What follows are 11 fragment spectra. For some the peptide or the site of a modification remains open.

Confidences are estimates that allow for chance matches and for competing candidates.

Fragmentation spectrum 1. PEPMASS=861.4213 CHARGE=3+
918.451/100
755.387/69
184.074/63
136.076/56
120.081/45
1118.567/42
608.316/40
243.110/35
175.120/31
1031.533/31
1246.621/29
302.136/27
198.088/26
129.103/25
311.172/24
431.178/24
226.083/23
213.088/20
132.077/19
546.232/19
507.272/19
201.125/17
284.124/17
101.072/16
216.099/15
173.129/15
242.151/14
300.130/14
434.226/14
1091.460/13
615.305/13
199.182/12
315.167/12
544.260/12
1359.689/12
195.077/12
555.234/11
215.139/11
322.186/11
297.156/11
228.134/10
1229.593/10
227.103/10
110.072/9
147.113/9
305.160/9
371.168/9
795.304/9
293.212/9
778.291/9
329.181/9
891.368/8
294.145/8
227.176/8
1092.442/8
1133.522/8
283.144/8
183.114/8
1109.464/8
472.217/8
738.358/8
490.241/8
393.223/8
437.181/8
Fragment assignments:
- 175.120: y(1)
- 322.186: y(2)
- 393.223: y(3)
- 507.272: y(4)
- 608.316: y(5)
- 755.387: y(6)
- 918.451: y(7)
- 1031.533: y(8)
- 1118.567: y(9)
- 1246.621: y(10)
- 1359.689: y(11)
- 243.110: b(2)
- 300.130: b(3)
- 371.168: b(4)
- 472.217: b(5)
- 795.304: b(7)
- 1109.464: b(10)
- 305.160: y(2)-NH3
- 490.241: y(4)-NH3
- 738.358: y(6)-NH3
- 1229.593: y(10)-NH3
- 615.305: y(10)-NH3++
- 226.083: b(2)-NH3
- 778.291: b(7)-NH3
- 891.368: b(8)-NH3
- 1091.460: b(10)-H2O
- 1092.442: b(10)-NH3
- 173.129: int SL-CO
- 183.114: int SL-H2O
- 198.088: int QS-H2O
- 199.182: int LL-CO
- 201.125: int SL
- 216.099: int QS
- 227.176: int LL
- 228.134: int LN
- 242.151: int LQ
- 297.156: int LNS-H2O
- 311.172: int LQS-H2O
- 315.167: int LNS
- 329.181: int LQS
- 101.072: imm(Q)
- 120.081: imm(F)
- 136.076: imm(Y)
Putative peptide: NQGATC(cam)YLNSLLQSLYFTNAFR with an M+1 precursor
P(correct): 99%
Formula: C115H173N31O35S | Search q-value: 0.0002 | Taxon: Neurospora crassa | Residues whose order the peaks leave open: N1-Q2, C6-Y7, L8-S10

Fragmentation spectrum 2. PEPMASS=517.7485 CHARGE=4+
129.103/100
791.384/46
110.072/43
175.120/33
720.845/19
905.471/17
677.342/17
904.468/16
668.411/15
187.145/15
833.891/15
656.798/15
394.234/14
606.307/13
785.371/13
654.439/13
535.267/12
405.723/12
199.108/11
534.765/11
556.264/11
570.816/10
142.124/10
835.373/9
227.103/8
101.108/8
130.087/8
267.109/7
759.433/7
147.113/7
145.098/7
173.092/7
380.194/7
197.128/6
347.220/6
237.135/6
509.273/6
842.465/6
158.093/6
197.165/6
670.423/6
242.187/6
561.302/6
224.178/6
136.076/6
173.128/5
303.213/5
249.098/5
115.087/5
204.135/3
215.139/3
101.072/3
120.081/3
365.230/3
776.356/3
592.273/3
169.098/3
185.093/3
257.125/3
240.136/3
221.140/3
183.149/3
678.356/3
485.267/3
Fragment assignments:
- 175.120: y(1)
- 405.723: y(7)++
- 534.765: y(9)++
- 592.273: y(10)++
- 656.798: y(11)++
- 720.845: y(12)++
- 785.371: y(13)++
- 833.891: y(14)++
- 556.264: y(14)+++
- 215.139: b(2)
- 158.093: y(1)-NH3
- 776.356: y(13)-H2O++
- 197.128: b(2)-H2O
- 187.145: a(2)
- 101.108: imm(K)
- 110.072: imm(H)
- 535.267: y(9)++ 13C
Putative peptide: LTADPEKEDEEAREHAAR with an M+1 precursor
P(correct): 99%
Formula: C84H135N27O34 | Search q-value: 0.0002 | Taxon: Neurospora crassa | Residues whose order the peaks leave open: L1-T2, A3-D4, A12-A17

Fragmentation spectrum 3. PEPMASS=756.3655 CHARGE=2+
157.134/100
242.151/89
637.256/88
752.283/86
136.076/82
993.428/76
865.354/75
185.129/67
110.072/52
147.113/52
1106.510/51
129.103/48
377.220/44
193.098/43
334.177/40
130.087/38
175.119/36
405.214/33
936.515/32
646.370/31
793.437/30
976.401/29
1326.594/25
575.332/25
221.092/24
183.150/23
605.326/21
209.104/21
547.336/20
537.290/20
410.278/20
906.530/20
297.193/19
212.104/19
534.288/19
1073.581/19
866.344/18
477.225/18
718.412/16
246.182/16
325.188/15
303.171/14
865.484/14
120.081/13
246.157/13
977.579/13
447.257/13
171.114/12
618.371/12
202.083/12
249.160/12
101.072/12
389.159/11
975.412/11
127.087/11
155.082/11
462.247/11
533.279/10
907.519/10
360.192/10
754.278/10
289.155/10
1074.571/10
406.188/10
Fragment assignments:
- 175.119: y(1)
- 246.157: y(2)
- 406.188: y(3)
- 477.225: y(4)
- 637.256: y(5)
- 752.283: y(6)
- 993.428: y(8)
- 1106.510: y(9)
- 1326.594: y(11)
- 185.129: b(2)
- 242.151: b(3)
- 405.214: b(4)
- 389.159: y(3)-NH3
- 975.412: y(8)-H2O
- 976.401: y(8)-NH3
- 157.134: a(2)
- 377.220: a(4)
- 171.114: int IG
- 193.098: int GY-CO
- 221.092: int GY
- 334.177: int IGY
- 101.072: imm(Q)
- 136.076: imm(Y)
Putative peptide: AIGYLQIDC(cam)AC(cam)AR with an M+1 precursor
P(correct): 99%
Formula: C63H103N19O20S2 | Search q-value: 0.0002 | Taxon: Neurospora crassa | Residues whose order the peaks leave open: A1-I2, Q6-I7

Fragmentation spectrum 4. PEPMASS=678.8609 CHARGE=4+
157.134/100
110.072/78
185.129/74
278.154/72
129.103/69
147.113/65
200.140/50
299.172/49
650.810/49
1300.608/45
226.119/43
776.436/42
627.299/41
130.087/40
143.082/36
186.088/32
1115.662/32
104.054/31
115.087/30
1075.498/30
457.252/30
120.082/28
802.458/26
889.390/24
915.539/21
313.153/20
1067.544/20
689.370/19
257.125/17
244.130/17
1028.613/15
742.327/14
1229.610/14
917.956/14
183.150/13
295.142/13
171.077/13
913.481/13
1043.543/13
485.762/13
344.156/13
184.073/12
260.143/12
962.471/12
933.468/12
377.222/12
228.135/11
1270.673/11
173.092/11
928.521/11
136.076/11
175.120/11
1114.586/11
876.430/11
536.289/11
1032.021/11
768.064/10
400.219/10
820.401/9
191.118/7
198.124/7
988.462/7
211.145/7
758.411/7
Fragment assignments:
- 147.113: y(1)
- 278.154: y(2)
- 377.222: y(3)
- 776.436: y(8)
- 457.252: y(9)++
- 485.762: y(10)++
- 536.289: y(11)++
- 185.129: b(2)
- 299.172: b(3)
- 129.103: y(1)-H2O
- 130.087: y(1)-NH3
- 260.143: y(2)-H2O
- 157.134: a(2)
- 173.092: int TA
- 183.150: int PI-CO
- 186.088: int AN
- 200.140: int NI-CO
- 211.145: int PI
- 228.135: int NI
- 104.054: imm(M)
- 110.072: imm(H)
- 136.076: imm(Y)
Putative peptide: LANIDYLRPIVADADTGHGGLTAVMK with an M+1 precursor
P(correct): 90%
Formula: C119H195N33O37S | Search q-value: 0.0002 | Taxon: Neurospora crassa | Residues whose order the peaks leave open: L1-A2, I4-D15, G19-A23

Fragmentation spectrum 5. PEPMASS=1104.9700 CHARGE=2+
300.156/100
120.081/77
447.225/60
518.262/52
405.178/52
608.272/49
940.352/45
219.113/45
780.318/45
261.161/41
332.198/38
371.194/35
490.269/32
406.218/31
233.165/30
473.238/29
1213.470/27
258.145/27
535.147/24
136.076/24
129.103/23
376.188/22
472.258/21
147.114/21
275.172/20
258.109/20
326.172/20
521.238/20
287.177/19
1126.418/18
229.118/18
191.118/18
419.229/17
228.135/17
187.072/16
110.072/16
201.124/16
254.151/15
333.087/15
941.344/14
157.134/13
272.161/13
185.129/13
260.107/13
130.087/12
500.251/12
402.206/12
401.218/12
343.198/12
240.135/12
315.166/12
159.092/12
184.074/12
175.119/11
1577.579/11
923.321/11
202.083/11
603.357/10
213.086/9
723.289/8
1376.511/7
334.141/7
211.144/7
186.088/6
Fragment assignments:
- 147.114: y(1)
- 275.172: y(2)
- 406.218: y(3)
- 521.238: y(4)
- 608.272: y(5)
- 723.289: y(6)
- 780.318: y(7)
- 940.352: y(8)
- 1126.418: y(9)
- 1213.470: y(10)
- 1376.511: y(11)
- 1577.579: y(13)
- 187.072: b(2)
- 300.156: b(3)
- 447.225: b(4)
- 518.262: b(5)
- 129.103: y(1)-H2O
- 130.087: y(1)-NH3
- 258.145: y(2)-NH3
- 923.321: y(8)-NH3
- 500.251: b(5)-H2O
- 272.161: a(3)
- 419.229: a(4)
- 490.269: a(5)
- 157.134: int AL-CO
- 184.074: int NS-H2O
- 185.129: int AL
- 191.118: int FA-CO
- 201.124: int DI-CO
- 202.083: int NS
- 219.113: int FA
- 228.135: int LN
- 229.118: int DI
- 233.165: int IF-CO
- 260.107: int MQ
- 261.161: int IF
- 315.166: int LNS
- 332.198: int IFA
- 333.087: int C(cam)GD
- 376.188: int DIF
- 120.081: imm(F)
- 136.076: imm(Y)
- 159.092: imm(W)
Putative peptide: ADIFALNSYSWC(cam)GDSDMQK with an M+1 precursor
P(correct): 90%
Alternatives: ADIFALN(deam)SYSWC(cam)GDSDMQK 5%
The extra dalton could be deamidation or an isotope peak.
Formula: C95H138N24O33S2 | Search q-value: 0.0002 | Taxon: Neurospora crassa | Residues whose order the peaks leave open: A1-D2, N7-S8

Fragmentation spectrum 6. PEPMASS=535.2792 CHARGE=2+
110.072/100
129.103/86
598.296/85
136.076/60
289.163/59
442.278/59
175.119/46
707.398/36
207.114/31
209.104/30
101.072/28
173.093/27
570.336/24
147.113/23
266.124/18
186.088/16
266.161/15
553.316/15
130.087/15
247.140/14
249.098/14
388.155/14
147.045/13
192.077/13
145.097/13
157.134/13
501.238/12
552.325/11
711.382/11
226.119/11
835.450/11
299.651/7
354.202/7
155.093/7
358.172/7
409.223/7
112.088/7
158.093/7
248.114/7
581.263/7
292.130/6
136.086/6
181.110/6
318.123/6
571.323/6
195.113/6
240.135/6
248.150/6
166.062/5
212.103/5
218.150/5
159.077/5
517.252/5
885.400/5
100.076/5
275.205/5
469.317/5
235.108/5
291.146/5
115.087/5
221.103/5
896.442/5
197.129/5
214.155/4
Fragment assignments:
- 175.119: y(1)
- 289.163: y(2)
- 501.238: y(4)
- 598.296: y(5)
- 299.651: y(5)++
- 711.382: y(6)
- 896.442: y(8)
- 173.093: b(2)
- 358.172: b(4)
- 158.093: y(1)-NH3
- 581.263: y(5)-NH3
- 212.103: b(3)-H2O
- 145.097: a(2)
- 101.072: imm(Q)
- 112.088: imm(R-NH3)
Putative peptide: ATGQLPPDNR with an M+1 precursor
P(correct): 99%
Formula: C44H73N15O16 | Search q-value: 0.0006 | Taxon: Neurospora crassa | Residues whose order the peaks leave open: A1-T2, G3-Q4, P7-D8

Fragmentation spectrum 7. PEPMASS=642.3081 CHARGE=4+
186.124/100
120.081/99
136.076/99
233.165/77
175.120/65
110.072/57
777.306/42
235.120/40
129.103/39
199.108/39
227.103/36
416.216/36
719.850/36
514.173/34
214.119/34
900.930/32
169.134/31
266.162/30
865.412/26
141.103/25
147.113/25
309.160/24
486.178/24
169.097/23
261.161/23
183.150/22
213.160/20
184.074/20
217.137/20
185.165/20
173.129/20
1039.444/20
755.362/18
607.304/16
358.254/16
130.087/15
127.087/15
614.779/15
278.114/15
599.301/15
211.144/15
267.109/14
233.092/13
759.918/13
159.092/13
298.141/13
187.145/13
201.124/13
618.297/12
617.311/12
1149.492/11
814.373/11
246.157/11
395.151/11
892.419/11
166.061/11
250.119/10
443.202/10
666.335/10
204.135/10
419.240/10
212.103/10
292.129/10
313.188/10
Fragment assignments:
- 175.120: y(1)
- 617.311: y(5)
- 309.160: y(5)++
- 614.779: y(10)++
- 719.850: y(12)++
- 755.362: y(13)++
- 865.412: y(15)++
- 900.930: y(16)++
- 261.161: b(2)
- 892.419: b(8)
- 599.301: y(5)-H2O
- 618.297: b(5)-NH3
- 233.165: a(2)
- 292.129: int AGY
- 298.141: int PEA
- 419.240: int APIH
- 443.202: int DGRN
- 110.072: imm(H)
- 120.081: imm(F)
- 136.076: imm(Y)
Putative peptide: FIYNPEAGYAPIHEVMDGRNDR with an M+2 precursor
P(correct): 85%
Formula: C113H166N32O35S | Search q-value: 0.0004 | Taxon: Neurospora crassa | Residues whose order the peaks leave open: F1-I2, Y3-E6, P11-I12, H13-D17, G18-D21

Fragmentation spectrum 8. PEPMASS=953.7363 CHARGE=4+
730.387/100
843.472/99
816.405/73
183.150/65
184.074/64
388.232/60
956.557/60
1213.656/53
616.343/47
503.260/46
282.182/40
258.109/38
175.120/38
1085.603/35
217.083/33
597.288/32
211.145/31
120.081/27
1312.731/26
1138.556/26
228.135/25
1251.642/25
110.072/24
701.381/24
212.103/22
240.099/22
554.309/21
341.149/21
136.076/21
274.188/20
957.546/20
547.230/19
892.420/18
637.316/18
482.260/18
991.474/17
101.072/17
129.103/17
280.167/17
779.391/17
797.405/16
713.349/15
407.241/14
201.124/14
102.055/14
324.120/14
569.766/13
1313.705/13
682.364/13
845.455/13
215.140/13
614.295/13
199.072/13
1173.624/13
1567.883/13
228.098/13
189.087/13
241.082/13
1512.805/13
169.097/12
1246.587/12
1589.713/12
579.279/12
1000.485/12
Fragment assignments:
- 175.120: y(1)
- 274.188: y(2)
- 388.232: y(3)
- 503.260: y(4)
- 616.343: y(5)
- 730.387: y(6)
- 843.472: y(7)
- 956.557: y(8)
- 1085.603: y(9)
- 1213.656: y(10)
- 1312.731: y(11)
- 407.241: b(4)
- 554.309: b(5)
- 701.381: b(6)
- 816.405: b(7)
- 1000.485: b(9)
- 1589.713: b(15)
- 614.295: b(12)-H2O++
- 129.103: a(2)
- 183.150: int PI-CO
- 189.087: int SE-CO
- 199.072: int SE-H2O
- 201.124: int LS
- 211.145: int PI
- 217.083: int SE
- 228.135: int VQ
- 240.099: int EQ-H2O
- 258.109: int EQ
- 282.182: int PIA
- 482.260: int PIAAE
- 547.230: int HFFD
- 597.288: int PIAAED
- 101.072: imm(Q)
- 102.055: imm(E)
- 110.072: imm(H)
- 120.081: imm(F)
Putative peptide: GVIHFFDPSSSASEQPIAAEDLSLVQEILNLDNVR with an M+1 precursor
P(correct): 98%
Formula: C168H264N44O57 | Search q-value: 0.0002 | Taxon: Neurospora crassa | Residues whose order the peaks leave open: G1-H4, P8-S9, S10-Q15, P16-L24

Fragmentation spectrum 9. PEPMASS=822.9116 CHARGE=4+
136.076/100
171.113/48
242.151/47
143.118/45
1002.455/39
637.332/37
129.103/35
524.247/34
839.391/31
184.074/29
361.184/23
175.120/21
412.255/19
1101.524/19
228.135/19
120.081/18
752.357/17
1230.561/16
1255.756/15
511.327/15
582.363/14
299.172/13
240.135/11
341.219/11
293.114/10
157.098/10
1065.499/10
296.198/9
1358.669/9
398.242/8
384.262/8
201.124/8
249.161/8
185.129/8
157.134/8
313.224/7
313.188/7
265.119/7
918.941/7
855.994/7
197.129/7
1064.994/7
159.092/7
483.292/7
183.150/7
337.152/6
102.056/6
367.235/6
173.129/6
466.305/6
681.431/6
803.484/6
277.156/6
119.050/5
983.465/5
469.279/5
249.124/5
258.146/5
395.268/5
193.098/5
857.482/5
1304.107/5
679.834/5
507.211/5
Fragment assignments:
- 175.120: y(1)
- 361.184: y(3)
- 524.247: y(4)
- 637.332: y(5)
- 752.357: y(6)
- 839.391: y(7)
- 1002.455: y(8)
- 1101.524: y(9)
- 1230.561: y(10)
- 1358.669: y(11)
- 679.834: y(11)++
- 918.941: y(15)++
- 983.465: y(16)++
- 1064.994: y(17)++
- 171.113: b(2)
- 242.151: b(3)
- 412.255: b(5)
- 511.327: b(6)
- 582.363: b(7)
- 681.431: b(8)
- 143.118: a(2)
- 384.262: a(5)
- 129.103: int GV-CO
- 157.098: int GV
- 157.134: int AL-CO
- 185.129: int AL
- 228.135: int GVA
- 240.135: int EK-H2O
- 249.124: int TF
- 249.161: int YL-CO
- 258.146: int EK
- 265.119: int YE-CO
- 277.156: int YL
- 293.114: int YE
- 341.219: int VALG
- 102.056: imm(E)
- 120.081: imm(F)
- 136.076: imm(Y)
- 1065.499: y(17)++ 13C
Putative peptide: AVALGVAVGSGYLYETTFEKEVYSDLYGER with an M+2 precursor
P(correct): 99%
Formula: C150H224N34O49 | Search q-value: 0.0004 | Taxon: Neurospora crassa | Residues whose order the peaks leave open: A1-V2, L4-G5, G9-L13, T16-E19, G28-E29

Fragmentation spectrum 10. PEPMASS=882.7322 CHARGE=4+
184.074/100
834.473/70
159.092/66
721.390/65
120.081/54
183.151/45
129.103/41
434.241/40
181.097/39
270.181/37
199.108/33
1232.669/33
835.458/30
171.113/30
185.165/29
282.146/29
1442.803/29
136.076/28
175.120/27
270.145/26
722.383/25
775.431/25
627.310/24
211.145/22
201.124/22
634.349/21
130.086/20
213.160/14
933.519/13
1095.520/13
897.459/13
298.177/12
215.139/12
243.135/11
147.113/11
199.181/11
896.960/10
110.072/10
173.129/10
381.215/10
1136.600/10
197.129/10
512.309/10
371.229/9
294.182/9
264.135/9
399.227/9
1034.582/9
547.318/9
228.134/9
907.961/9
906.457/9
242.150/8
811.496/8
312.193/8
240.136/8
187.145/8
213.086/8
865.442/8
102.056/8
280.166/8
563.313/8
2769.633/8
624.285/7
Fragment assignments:
- 175.120: y(1)
- 434.241: y(4)
- 547.318: y(5)
- 634.349: y(6)
- 721.390: y(7)
- 834.473: y(8)
- 933.519: y(9)
- 1034.582: y(10)
- 1232.669: y(12)
- 1442.803: y(14)
- 201.124: b(2)
- 298.177: b(3)
- 399.227: b(4)
- 280.166: b(3)-H2O
- 381.215: b(4)-H2O
- 173.129: a(2)
- 270.181: a(3)
- 371.229: a(4)
- 294.182: int PTL-H2O
- 312.193: int PTL
- 512.309: int PTLLS
- 159.092: imm(W)
Putative peptide: LSPTVNADTSTWPTLLSSLVPLPTTVISSLGTTR with an M+2 precursor
P(correct): 75%
Alternatives: LSPTVN(deam)ADTSTWPTLLSSLVPLPTTVISSLGTTR with an M+1 precursor 15%
The extra dalton could be deamidation or an isotope peak.
Taxon: Neurospora crassa

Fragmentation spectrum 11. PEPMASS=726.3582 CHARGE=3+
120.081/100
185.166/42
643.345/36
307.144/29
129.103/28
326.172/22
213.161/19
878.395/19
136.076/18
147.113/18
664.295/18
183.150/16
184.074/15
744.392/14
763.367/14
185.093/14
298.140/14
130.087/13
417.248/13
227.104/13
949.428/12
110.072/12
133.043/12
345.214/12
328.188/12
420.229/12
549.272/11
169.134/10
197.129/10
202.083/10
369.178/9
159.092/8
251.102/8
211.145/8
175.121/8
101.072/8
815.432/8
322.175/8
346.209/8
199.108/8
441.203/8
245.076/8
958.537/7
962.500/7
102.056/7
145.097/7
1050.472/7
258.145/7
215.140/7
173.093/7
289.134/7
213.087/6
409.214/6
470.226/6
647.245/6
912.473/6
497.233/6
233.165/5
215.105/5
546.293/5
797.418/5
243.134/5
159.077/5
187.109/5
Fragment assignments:
- 147.113: y(1)
- 307.144: y(2)
- 420.229: y(3)
- 549.272: y(4)
- 664.295: y(5)
- 763.367: y(6)
- 878.395: y(7)
- 949.428: y(8)
- 1050.472: y(9)
- 213.161: b(2)
- 328.188: b(3)
- 912.473: b(9)
- 129.103: y(1)-H2O
- 130.087: y(1)-NH3
- 289.134: y(2)-H2O
- 185.166: a(2)
- 326.172: int LDP
- 102.056: imm(E)
- 133.043: imm(C(cam))
Putative peptide: VLDPIDTTGLTTADVDELC(cam)K with an M+1 precursor
P(correct): 99%
Formula: C92H154N22O36S | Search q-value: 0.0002 | Taxon: Neurospora crassa | Residues whose order the peaks leave open: V1-L2, P4-G9, L10-T11

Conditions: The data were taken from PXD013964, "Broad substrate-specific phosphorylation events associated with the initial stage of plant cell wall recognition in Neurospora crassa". Species of origin: Neurospora crassa. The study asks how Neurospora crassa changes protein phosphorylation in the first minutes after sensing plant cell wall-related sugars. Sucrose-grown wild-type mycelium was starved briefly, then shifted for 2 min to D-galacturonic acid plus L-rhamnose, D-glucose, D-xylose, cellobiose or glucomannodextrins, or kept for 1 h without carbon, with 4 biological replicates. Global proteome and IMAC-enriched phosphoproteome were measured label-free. Recorded for this sample: strain: FGSC 2489; genotype: wild type; medium: Vogel's salts, pre-grown on 2% sucrose; treatment: D-xylose; dose: 2 mM; time: 2 minute. For digestion, trypsin was used. Acquisition was done on Q Exactive.